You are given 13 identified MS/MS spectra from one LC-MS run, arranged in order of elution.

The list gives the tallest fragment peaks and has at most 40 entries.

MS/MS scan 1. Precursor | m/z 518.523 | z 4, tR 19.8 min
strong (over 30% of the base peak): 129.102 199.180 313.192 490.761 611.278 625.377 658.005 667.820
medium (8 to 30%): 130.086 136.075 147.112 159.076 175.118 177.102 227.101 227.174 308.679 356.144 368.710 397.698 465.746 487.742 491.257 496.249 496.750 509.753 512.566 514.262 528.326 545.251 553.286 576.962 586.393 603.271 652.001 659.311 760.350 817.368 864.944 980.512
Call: VGSVAHRGEPTPEEPPKQR
Probability: 90%
Other possibilities: n/a
Peak labels:
y5²⁺	313.19
y8²⁺	490.76
a2	129.10
y5	625.38
y18³⁺	658.01
y4	528.33
y8	980.51
y15³⁺	576.96
y1	175.12
y6-H2O²⁺	368.71
prec-NH3⁴⁺	514.26
int. PEE	356.14
y15²⁺	864.94
y14³⁺	553.29
int. EP	227.10

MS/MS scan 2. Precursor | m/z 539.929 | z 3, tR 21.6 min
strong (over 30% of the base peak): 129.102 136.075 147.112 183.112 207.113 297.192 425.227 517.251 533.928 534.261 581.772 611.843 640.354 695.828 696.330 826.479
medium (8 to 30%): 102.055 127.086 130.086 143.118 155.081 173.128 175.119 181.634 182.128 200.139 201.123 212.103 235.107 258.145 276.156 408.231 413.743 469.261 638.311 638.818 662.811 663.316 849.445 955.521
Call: QVDLEGERASQEEK
Probability: 90%
Other possibilities: n/a
Peak labels:
prec-H2O³⁺ isotope	534.26
y1-H2O	129.10
prec-H2O³⁺	533.93
y12²⁺ isotope	696.33
y12²⁺	695.83
y10²⁺	581.77
y9²⁺	517.25
y1	147.11
y11²⁺ isotope	638.82
y11²⁺	638.31
b12-H2O²⁺ isotope	663.32
a2	200.14
y1-NH3	130.09
y2-H2O	258.15
b12-H2O²⁺	662.81
y2	276.16
imm E	102.06

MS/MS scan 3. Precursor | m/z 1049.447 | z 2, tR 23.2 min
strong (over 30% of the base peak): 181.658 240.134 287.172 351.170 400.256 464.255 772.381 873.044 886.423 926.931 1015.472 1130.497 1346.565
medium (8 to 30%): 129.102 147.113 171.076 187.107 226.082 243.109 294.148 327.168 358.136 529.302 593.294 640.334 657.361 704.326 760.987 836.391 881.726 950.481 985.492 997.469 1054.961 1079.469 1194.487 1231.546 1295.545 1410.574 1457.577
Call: ASVSTNQDTDENDQELGM[Oxidation]K
Probability: 99%
Other possibilities: n/a
Peak labels:
y3	351.17
b3-H2O	240.13
y3-CH4SO	287.17
y4	464.26
y4-CH4SO	400.26
y9-CH4SO	1015.47
y10-CH4SO	1130.50
y12-CH4SO	1346.57
y7-CH4SO	772.38
y8-CH4SO	886.42
y2	294.15
y11-CH4SO	1231.55
y5	593.29
y5-CH4SO	529.30
y10	1194.49
y1-H2O	129.10
y9	1079.47
y6-CH4SO	657.36
y11	1295.55
y6-NH3	704.33
y1	147.11
int. NQD	358.14
b4-H2O	327.17
y7	836.39
y12	1410.57

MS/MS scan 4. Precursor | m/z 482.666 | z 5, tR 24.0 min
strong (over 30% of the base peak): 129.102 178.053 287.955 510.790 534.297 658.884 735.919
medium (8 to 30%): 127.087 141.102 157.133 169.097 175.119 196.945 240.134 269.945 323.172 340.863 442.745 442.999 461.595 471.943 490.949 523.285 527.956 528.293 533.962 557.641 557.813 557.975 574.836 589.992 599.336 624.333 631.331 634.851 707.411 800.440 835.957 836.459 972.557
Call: VPAATTTPAEGPPAKPGSHTLRPR
Probability: 90%
Other possibilities: n/a
Peak labels:
y9²⁺	510.79
y12²⁺	658.88
y14²⁺	735.92
y15³⁺ isotope	534.30
int. PA	169.10
y13²⁺	707.41
y16³⁺ isotope	557.98
y16²⁺ isotope	836.46
y15²⁺	800.44
y13³⁺	471.94
y17³⁺	589.99
int. PAA	240.13
y14³⁺	490.95
y15³⁺	533.96
int. GPPA	323.17
int. PA-CO	141.10
y16³⁺	557.64
y16²⁺	835.96
y10²⁺	574.84
b6-H2O	523.29
b7-H2O	624.33
y9³⁺	340.86
y1	175.12

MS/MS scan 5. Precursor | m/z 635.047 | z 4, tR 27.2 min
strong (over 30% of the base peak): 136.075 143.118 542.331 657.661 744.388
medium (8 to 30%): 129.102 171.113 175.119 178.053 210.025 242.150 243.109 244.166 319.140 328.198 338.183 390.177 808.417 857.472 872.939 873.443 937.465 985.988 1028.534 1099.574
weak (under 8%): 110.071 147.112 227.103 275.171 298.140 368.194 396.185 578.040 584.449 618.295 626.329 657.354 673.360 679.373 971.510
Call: GSYGSDPEEEEYRQQLAAHSKR
Probability: 90%
Other possibilities: n/a
Peak labels:
imm Y	136.08
y16³⁺	657.66
y14²⁺ isotope	873.44
y16²⁺	985.99
y14²⁺	872.94
y15²⁺	937.47
y1	175.12
y13²⁺	808.42
y11²⁺	679.37
imm H	110.07

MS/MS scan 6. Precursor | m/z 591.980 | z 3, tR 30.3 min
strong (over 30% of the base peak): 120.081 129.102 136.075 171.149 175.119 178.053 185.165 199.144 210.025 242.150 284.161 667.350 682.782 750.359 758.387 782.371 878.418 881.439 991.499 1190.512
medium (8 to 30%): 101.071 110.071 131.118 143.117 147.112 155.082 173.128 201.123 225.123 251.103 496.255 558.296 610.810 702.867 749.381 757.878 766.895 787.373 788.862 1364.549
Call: LQQALTQLQSAC[Carbamidomethyl]EKR
Probability: 99%
Other possibilities: n/a
Peak labels:
y6	750.36
y13-NH3²⁺	758.39
y7	878.42
b2	242.15
y1	175.12
y8	991.50
y11²⁺	667.35
y10²⁺	610.81
y12²⁺	702.87
y13²⁺	766.90
y8²⁺	496.26
imm Q	101.07
b2-NH3	225.12

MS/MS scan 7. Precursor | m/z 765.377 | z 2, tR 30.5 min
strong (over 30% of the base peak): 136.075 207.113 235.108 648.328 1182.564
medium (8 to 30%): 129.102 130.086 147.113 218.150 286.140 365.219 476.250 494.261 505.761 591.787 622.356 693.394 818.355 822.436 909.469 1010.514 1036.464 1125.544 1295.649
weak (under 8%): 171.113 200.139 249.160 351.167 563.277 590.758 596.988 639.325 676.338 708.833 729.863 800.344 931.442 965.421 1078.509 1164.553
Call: AYLGDTSEAKEFAK
Probability: 99%
Other possibilities: n/a
Peak labels:
a2	207.11
b2	235.11
y11	1182.56
imm Y	136.08
y12²⁺	648.33
y11²⁺	591.79
y9	1010.51
y8	909.47
y12	1295.65
y1-H2O	129.10
y6	693.39
int. LGD	286.14
y10	1125.54
y5	622.36
y3	365.22
y1	147.11
y2	218.15
y4	494.26
y7	822.44
y4-H2O	476.25
y1-NH3	130.09
y9²⁺	505.76
y11-H2O	1164.55
y2-H2O	200.14
y12-H2O²⁺	639.33
y10²⁺	563.28
y13²⁺	729.86
int. LG	171.11

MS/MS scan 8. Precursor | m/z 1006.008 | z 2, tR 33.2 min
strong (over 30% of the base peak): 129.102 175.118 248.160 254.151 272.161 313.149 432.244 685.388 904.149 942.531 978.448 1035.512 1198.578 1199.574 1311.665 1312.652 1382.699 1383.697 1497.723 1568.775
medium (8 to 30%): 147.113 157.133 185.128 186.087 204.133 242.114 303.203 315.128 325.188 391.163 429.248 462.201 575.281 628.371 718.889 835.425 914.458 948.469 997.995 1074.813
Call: LASATANALYSSNLRDDTK
Probability: 99%
Other possibilities: n/a
Peak labels:
y10 isotope	1199.57
y10	1198.58
y1-H2O	129.10
y11	1311.67
b3-H2O	254.15
y9	1035.51
y2	248.16
y12 isotope	1383.70
y12	1382.70
b3	272.16
b2	185.13
a2	157.13
b4-H2O	325.19
y8	948.47
y1	147.11

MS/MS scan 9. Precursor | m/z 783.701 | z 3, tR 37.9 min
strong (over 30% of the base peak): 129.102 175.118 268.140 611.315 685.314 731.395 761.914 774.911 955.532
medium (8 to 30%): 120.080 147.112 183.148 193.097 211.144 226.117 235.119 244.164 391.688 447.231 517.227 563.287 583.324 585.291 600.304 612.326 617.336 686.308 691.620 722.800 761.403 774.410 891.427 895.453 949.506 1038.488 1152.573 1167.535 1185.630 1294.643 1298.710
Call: TDKGDPAPITDAEFC[Carbamidomethyl]PSSEIAK
Probability: 90%
Other possibilities: n/a
Peak labels:
y7	731.40
b7	685.31
y1-H2O	129.10
y8	891.43
y9	1038.49
imm F	120.08
b8²⁺	391.69
b5	517.23
y1	147.11
b9	895.45
int. PSSEIA	585.29
y10	1167.54

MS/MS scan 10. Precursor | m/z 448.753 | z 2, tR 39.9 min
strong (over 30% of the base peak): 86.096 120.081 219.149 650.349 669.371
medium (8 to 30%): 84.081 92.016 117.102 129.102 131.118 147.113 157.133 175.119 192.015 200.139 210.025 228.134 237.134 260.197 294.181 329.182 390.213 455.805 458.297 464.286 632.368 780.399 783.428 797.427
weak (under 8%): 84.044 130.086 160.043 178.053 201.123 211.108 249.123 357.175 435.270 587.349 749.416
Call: VQSFFLR
Probability: 90%
Other possibilities: n/a
Peak labels:
imm F	120.08
imm L/I	86.10
y5	669.37
a2	200.14
y1	175.12
y6-H2O²⁺	390.21
y6	797.43
b2	228.13
y6-NH3	780.40
b2-NH3	211.11
imm Q-NH3	84.04
y3	435.27

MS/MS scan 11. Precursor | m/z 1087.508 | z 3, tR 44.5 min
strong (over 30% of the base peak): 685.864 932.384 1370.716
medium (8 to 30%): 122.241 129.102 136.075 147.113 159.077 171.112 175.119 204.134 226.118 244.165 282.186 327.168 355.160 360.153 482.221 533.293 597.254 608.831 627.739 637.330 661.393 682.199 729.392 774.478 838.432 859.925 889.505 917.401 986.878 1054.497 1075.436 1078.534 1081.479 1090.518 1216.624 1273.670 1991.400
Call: ASNSPEQSSC[Carbamidomethyl]LEGLDSEVPGPTEDLKTDLGK
Probability: 90%
Other possibilities: n/a
Peak labels:
y13	1370.72
y13²⁺	685.86
y11²⁺	608.83
y1-H2O	129.10
int. PEQ	355.16
int. PGPTED	597.25
b4	360.15
y12²⁺	637.33
y12	1273.67
y5	533.29
y7	774.48
y2	204.13
y8	889.51
y6	661.39
y1	147.11
y11	1216.62
int. GL	171.11
b2	159.08

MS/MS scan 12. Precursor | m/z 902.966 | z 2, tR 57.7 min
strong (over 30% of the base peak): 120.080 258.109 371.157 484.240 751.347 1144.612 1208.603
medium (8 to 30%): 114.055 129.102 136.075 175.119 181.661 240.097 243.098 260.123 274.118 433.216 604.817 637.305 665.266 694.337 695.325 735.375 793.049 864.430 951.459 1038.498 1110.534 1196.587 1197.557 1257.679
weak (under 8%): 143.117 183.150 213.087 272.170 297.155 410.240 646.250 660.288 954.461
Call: [Acetyl]-AEQLLPQALYLSNM[Oxidation]R
Probability: 90%
Other possibilities: n/a
Peak labels:
y10-CH4SO	1144.61
b3	371.16
y10	1208.60
b4	484.24
b2	243.10
imm Y	136.08
b1	114.06
y1	175.12
y6-CH4SO	735.38
y10²⁺	604.82
int. PQA	297.16
int. LPQA	410.24
Looks chimeric with: GGGGSFGYSYGGGSGGGFSASSLGGGFGGGSR (3+, m/z 902.39): y5 433.22, y7 637.31, y9 751.35, y10 864.43, y11 951.46, y12 1038.50

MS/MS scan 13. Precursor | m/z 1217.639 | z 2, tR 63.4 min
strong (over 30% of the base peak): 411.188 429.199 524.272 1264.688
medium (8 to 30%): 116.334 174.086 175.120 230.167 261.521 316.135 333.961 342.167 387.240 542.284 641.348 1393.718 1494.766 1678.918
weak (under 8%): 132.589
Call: [Acetyl]-ADLSLVDALTEPPPEIEGEIKR
Probability: 90%
Other possibilities: n/a
Peak labels:
y11	1264.69
b4-H2O	411.19
b5-H2O	524.27
b4	429.20
b6	641.35
y13	1494.77
y12	1393.72
b3	342.17
b5	542.28
y15	1678.92
y1	175.12

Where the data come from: The sample was taken from Mus musculus. Peptides were produced with trypsin as the protease. MS/MS on Orbitrap Eclipse, fragmentation by HCD.